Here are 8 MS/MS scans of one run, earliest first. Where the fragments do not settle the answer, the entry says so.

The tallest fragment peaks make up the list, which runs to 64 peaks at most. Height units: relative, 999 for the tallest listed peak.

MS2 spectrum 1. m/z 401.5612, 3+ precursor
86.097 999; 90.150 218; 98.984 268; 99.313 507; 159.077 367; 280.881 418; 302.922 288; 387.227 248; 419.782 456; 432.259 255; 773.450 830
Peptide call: TGASLDLIKER
Chance of being right: 0.60
Measured neutral mass: 1201.662 Da
Assignments:
* 432.259 = y3
* 773.450 = y6
* 387.227 = y6^2
* 159.077 = b2
* 86.097 = Imm-L/I

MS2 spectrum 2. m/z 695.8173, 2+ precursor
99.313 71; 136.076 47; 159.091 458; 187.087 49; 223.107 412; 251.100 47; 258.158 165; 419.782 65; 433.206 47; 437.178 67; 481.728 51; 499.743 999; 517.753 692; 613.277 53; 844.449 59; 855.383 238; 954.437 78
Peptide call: SYWVNQDSTYK
Chance of being right: 0.90
Modifications: none; Measured neutral mass: 1389.620 Da
Assignments:
* 613.277 = y5
* 855.383 = y7
* 954.437 = y8
* 251.100 = b2
* 437.178 = b3
* 223.107 = a2
* 136.076 = Imm-Y
* 159.091 = Imm-W

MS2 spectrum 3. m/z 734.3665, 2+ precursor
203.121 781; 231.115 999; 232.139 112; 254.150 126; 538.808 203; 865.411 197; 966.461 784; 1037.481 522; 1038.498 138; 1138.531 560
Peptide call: MVVTATGDNTFVGR
Chance of being right: 0.90
Modifications: none; Measured neutral mass: 1466.718 Da
Assignments:
* 232.139 = y2
* 865.411 = y8
* 966.461 = y9
* 1037.481 = y10
* 1138.531 = y11
* 231.115 = b2
* 203.121 = a2

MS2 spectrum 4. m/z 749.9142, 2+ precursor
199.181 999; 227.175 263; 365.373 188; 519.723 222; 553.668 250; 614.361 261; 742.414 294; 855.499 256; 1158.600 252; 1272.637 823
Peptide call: IINSSEIQSAIRPA
Chance of being right: 0.90
Modifications: none; Measured neutral mass: 1497.814 Da
Assignments:
* 614.361 = y6
* 742.414 = y7
* 855.499 = y8
* 1158.600 = y11
* 1272.637 = y12
* 227.175 = b2
* 199.181 = a2

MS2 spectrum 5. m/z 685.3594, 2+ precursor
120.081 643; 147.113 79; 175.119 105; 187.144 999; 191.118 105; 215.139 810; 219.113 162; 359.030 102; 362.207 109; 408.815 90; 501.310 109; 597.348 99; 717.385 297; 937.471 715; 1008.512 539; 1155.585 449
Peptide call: TLFAGYTDNVIR
Chance of being right: 0.99
Modifications: none; Protein's organism: Saccharomyces cerevisiae; Measured neutral mass: 1368.704 Da
Assignments:
* 175.119 = y1
* 501.310 = y4
* 717.385 = y6
* 937.471 = y8
* 1008.512 = y9
* 1155.585 = y10
* 215.139 = b2
* 362.207 = b3
* 187.144 = a2
* 191.118 = int FA-CO
* 219.113 = int FA
* 120.081 = Imm-F

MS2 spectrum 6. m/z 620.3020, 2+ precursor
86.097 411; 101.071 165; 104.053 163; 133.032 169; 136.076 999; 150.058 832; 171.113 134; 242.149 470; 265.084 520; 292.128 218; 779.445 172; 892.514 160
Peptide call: VAAVETLYQDM
Chance of being right: 0.70
Measured neutral mass: 1238.589 Da
Assignments:
* 150.058 = y1
* 265.084 = y2
* 171.113 = b2
* 242.149 = b3
* 292.128 = int YQ
* 86.097 = Imm-L/I
* 101.071 = Imm-Q
* 104.053 = Imm-M
* 136.076 = Imm-Y

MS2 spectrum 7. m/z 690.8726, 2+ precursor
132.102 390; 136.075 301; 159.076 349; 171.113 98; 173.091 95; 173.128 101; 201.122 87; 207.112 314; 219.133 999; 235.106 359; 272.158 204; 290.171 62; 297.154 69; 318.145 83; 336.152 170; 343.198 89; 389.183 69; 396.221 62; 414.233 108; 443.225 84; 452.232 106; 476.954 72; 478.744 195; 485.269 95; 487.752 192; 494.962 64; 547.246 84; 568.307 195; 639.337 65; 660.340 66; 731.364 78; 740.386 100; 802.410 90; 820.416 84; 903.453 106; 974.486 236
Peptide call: YATASAIAATAVASL
Chance of being right: 0.90
Modifications: none; Measured neutral mass: 1379.731 Da
Assignments:
* 132.102 = y1
* 219.133 = y2
* 290.171 = y3
* 235.106 = b2
* 336.152 = b3
* 820.416 = b9
* 201.122 = y2-H2O
* 272.158 = y3-H2O
* 318.145 = b3-H2O
* 389.183 = b4-H2O
* 547.246 = b6-H2O
* 660.340 = b7-H2O
* 731.364 = b8-H2O
* 802.410 = b9-H2O
* 903.453 = b10-H2O
* 974.486 = b11-H2O
* 207.112 = a2
* 159.076 = int AS
* 171.113 = int AV
* 173.091 = int AT
* 343.198 = int ASAI
* 136.075 = Imm-Y

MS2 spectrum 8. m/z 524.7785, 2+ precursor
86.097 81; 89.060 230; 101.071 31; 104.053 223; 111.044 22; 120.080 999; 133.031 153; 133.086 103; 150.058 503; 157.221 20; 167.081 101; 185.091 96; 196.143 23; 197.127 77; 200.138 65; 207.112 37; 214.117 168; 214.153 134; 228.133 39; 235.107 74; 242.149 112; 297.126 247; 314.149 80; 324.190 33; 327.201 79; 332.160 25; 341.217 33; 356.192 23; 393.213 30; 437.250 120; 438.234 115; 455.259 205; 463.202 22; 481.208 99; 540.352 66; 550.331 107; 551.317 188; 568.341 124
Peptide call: QIVNIPSFM
Chance of being right: 0.99
Modifications: none; Measured neutral mass: 1047.542 Da
Assignments:
* 150.058 = y1
* 297.126 = y2
* 481.208 = y4
* 242.149 = b2
* 341.217 = b3
* 455.259 = b4
* 568.341 = b5
* 463.202 = y4-H2O
* 324.190 = b3-NH3
* 437.250 = b4-H2O
* 438.234 = b4-NH3
* 550.331 = b5-H2O
* 551.317 = b5-NH3
* 101.071 = a1
* 214.153 = a2
* 540.352 = a5
* 167.081 = int PS-H2O
* 185.091 = int PS
* 200.138 = int NI-CO
* 207.112 = int SF-CO
* 214.117 = int VN
* 228.133 = int NI
* 235.107 = int SF
* 314.149 = int PSF-H2O
* 327.201 = int IVN
* 332.160 = int PSF
* 86.097 = Imm-L/I
* 104.053 = Imm-M
* 120.080 = Imm-F

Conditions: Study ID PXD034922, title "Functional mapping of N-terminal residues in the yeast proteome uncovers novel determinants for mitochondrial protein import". Biological source: Saccharomyces cerevisiae. Recorded for this sample: strain: BY4741; material: cells; genotype: MAK3-protein A tagged; treatment: bait Mak3p (NatC); extract: IgG affinity purification of translating ribosomes (sel-TRAP). Proteolysis: trypsin. Tandem mass spectra were obtained on Q Exactive by means of HCD fragmentation.